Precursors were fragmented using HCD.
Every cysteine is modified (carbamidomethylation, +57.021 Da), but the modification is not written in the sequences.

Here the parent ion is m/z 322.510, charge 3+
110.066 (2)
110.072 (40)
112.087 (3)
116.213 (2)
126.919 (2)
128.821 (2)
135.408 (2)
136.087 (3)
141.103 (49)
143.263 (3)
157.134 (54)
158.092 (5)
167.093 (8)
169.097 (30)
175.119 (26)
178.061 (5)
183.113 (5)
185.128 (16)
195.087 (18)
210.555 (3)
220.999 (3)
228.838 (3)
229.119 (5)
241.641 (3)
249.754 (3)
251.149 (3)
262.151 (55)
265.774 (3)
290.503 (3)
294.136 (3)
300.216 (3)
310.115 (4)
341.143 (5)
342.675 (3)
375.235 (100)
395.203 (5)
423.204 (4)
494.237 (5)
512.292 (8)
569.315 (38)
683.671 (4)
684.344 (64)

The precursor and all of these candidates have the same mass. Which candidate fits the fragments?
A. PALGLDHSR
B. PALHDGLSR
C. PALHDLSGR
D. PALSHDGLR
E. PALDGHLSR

Option E: PALDGHLSR. Count of matched b and y ions: 5 for A, 6 for B, 4 for C, 4 for D and 8 for E.

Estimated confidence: 99%
Annotation:
110.072,Imm-H
112.087,Imm-R-NH3
141.103,a2
157.134,internal AL-CO
158.092,y1-NH3
167.093,internal GH-CO
169.097,b2
175.119,y1
185.128,internal AL
195.087,internal GH
229.119,internal LD
251.149,internal HL
262.151,y2
310.115,internal DGH
342.675,y6++
375.235,y3
395.203,internal GHLS
512.292,y4
569.315,y5
684.344,y6